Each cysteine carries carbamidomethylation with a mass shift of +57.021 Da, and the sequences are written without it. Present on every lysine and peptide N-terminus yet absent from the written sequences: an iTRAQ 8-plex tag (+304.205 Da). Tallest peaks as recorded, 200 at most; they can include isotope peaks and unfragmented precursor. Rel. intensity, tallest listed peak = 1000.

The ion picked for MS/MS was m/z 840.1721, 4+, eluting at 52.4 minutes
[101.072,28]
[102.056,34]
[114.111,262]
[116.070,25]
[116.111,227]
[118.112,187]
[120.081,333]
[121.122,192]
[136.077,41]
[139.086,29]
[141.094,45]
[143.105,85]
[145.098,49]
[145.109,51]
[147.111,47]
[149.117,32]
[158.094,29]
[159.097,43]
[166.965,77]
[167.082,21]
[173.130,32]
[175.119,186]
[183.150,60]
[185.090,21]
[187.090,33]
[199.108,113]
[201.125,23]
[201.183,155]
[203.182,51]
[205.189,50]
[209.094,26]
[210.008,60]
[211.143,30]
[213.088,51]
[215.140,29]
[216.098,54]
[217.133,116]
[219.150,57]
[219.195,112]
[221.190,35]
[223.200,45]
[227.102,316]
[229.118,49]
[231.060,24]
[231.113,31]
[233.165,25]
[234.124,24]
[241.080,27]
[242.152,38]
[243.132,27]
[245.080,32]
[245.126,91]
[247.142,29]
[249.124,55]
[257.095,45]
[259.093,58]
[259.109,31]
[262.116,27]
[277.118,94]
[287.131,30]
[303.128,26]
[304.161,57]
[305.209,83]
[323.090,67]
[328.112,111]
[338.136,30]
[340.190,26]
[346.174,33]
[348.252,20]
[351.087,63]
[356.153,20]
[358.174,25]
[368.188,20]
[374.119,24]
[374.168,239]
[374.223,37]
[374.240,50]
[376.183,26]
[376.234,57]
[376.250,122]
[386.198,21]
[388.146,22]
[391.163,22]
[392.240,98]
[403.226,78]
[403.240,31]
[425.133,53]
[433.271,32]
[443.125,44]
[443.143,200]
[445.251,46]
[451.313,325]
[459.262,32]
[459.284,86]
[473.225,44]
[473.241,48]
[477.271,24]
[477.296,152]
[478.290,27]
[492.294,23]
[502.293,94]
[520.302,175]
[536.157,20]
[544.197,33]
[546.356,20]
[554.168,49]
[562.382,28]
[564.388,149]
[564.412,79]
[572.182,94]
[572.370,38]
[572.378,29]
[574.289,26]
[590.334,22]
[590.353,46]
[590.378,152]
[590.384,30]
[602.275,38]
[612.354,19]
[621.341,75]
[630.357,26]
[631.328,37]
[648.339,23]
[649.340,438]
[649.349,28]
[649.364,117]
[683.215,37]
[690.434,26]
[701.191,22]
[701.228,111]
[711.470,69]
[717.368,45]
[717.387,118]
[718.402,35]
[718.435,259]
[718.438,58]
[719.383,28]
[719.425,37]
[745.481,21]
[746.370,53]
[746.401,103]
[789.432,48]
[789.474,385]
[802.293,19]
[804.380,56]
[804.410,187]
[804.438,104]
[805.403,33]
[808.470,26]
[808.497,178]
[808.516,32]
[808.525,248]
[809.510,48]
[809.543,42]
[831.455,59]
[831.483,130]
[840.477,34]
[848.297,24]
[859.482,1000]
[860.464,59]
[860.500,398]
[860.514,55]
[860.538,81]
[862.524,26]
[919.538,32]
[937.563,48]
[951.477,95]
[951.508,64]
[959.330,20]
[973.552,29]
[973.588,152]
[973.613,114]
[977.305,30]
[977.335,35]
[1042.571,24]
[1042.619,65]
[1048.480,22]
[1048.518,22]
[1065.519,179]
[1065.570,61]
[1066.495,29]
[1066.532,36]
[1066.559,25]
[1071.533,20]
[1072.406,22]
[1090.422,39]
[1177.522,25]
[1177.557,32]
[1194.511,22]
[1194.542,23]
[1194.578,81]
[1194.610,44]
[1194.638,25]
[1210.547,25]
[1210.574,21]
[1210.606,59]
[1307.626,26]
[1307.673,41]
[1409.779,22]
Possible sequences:
1) SQEPLPDDDEEFELPEFVEPFLK (confidence 0.90)
PTMs: only the fixed ones; Elemental formula: C140[13C]14H229N31[15N]2O50; Calculated monoisotopic mass: 3356.6801 Da; Species: Felis catus; Order taken from the database: P6-L14, P15-V18
What each peak is: 101.072 is immonium Q, 102.056 is immonium E, 114.111 is tag reporter, 116.111 is tag reporter, 118.112 is tag reporter, 121.122 is tag reporter, 328.112 is int(PDD), 358.174 is int(EFV-H2O), 374.119 is int(DEE), 374.168 is int(PEF), 376.183 is int(EFV), 392.240 is b(1), 443.143 is int(PDDD), 451.313 is y(1), 473.241 is int(PEFV), 502.293 is b(2)-H2O, 520.302 is b(2), 564.412 is y(2), 572.182 is int(PDDDE), 621.341 is a(3), 631.328 is b(3)-H2O, 649.340 is b(3), 701.228 is int(PDDDEE), 711.470 is y(3), 718.402 is a(4), 746.401 is b(4), 808.525 is y(4), 831.483 is a(5), 859.482 is b(5), 919.538 is y(5)-H2O, 937.563 is y(5), 1409.779 is y(9)

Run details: Organism: Felis catus. Conditions of this sample: time: 7 days post-infection. Enzyme: trypsin. Spectrometer: TripleTOF 5600.